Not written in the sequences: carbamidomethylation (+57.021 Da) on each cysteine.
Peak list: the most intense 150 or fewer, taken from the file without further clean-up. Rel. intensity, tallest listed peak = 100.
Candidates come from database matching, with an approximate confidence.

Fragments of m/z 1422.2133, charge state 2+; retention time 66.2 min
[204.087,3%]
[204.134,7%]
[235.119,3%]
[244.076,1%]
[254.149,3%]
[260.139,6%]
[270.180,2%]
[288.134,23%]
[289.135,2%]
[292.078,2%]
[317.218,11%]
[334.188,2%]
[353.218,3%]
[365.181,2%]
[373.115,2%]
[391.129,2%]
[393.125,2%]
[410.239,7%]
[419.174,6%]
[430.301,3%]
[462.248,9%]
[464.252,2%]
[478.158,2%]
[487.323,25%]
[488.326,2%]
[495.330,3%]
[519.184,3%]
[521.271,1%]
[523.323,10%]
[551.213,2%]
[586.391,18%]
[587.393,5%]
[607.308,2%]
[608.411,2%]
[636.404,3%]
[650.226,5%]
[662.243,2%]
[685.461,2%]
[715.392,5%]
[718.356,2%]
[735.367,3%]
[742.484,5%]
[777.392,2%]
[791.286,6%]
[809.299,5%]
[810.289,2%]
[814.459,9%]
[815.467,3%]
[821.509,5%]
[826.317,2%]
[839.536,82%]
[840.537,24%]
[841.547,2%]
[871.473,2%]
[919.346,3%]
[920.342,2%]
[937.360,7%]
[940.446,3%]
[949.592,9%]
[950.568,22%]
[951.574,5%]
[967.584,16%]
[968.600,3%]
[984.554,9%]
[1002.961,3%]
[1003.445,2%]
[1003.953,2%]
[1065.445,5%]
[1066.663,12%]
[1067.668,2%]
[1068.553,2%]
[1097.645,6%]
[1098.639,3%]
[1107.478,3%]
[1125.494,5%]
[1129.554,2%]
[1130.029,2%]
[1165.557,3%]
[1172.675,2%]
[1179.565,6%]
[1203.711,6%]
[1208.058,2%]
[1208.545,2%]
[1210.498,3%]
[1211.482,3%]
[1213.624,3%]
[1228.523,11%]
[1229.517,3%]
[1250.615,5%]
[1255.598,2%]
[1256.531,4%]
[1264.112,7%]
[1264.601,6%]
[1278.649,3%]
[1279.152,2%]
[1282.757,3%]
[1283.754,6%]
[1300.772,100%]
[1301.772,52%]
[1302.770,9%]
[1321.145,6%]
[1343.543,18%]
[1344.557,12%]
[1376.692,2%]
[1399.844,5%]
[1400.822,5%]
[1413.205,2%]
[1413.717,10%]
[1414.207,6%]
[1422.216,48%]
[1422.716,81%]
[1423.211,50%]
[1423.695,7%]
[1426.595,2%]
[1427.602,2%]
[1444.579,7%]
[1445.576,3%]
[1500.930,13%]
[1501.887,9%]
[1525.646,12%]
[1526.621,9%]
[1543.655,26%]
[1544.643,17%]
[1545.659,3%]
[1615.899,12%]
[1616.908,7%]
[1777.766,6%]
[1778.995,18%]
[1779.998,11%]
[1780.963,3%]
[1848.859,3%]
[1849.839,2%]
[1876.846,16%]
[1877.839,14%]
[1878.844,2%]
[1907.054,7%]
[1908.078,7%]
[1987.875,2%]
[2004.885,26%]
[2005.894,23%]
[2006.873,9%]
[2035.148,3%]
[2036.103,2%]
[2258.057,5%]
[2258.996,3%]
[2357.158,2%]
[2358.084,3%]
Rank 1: TWMCTEQKYDTVPHVQPGVVGILGK
Certainty: firm, 99%
Other contenders: nothing close
Mods: only the fixed ones; Precursor error: -0.9 ppm; Cleavages seen: 20 of 24; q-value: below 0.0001; Protein match: phosphoenolpyruvate carboxykinase (GTP) (DPMN_174514, A0A9D4E6I1); Precursor neutral mass: 2842.412 Da; Order not shown by the fragments: T1-W2, C4-E6, G24-K25
Peak assignments:
ion	m/z
y2	204.13
internal PH	235.12
internal PGV	254.15
a2	260.14
internal VGI	270.18
b2	288.13
b2 isotope	289.14
internal MC	292.08
y3	317.22
internal VPH	334.19
internal PGVV	353.22
internal CTE-H2O	373.12
internal CTE	391.13
internal MCT	393.13
internal PGVVG	410.24
b3	419.17
y4	430.30
internal PHVQ	462.25
internal WMC	478.16
y5	487.32
y5 isotope	488.33
internal CTEQ	519.18
internal PGVVGI	523.32
y6	586.39
y6 isotope	587.39
b5-H2O	662.24
y7	685.46
y8	742.48
b6-H2O	791.29
b6	809.30
y9	839.54
y9 isotope	840.54
y9 2nd isotope	841.55
b7-H2O	919.35
b7-H2O isotope	920.34
b7	937.36
y10-NH3	950.57
y10-NH3 isotope	951.57
y10	967.58
b16^2	1002.96
b8	1065.45
y11	1066.66
y11 isotope	1067.67
y12	1203.71
b9-H2O	1210.50
b9-NH3	1211.48
b9	1228.52
b9 isotope	1229.52
b22-NH3^2	1255.60
b22^2	1264.11
y23^2	1278.65
y23^2 isotope	1279.15
y13-NH3	1283.75
y13	1300.77
y13 isotope	1301.77
y13 2nd isotope	1302.77
b10	1343.54
b10 isotope	1344.56
y14	1399.84
p-H2O^2	1413.21
p-NH3^2	1413.72
p-NH3^2 isotope	1414.21
p^2	1422.22
p^2 isotope	1422.72
p^2 2nd isotope	1423.21
b11-H2O	1426.60
b11-H2O isotope	1427.60
b11	1444.58
b11 isotope	1445.58
b12-H2O	1525.65
b12-NH3	1526.62
b12	1543.66
y16	1615.90
y16 isotope	1616.91
b14	1777.77
y17	1779.00
y17 isotope	1780.00
b15	1876.85
b15 isotope	1877.84
b15 2nd isotope	1878.84
y18	1907.05
b16-NH3	1987.88
b16	2004.89
b16 isotope	2005.89
y19	2035.15
b19	2258.06

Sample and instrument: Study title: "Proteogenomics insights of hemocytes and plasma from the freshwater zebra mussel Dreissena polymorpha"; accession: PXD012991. The sample was taken from Dreissena polymorpha. The proteins underwent trypsin digestion. The peptides were measured on Q Exactive.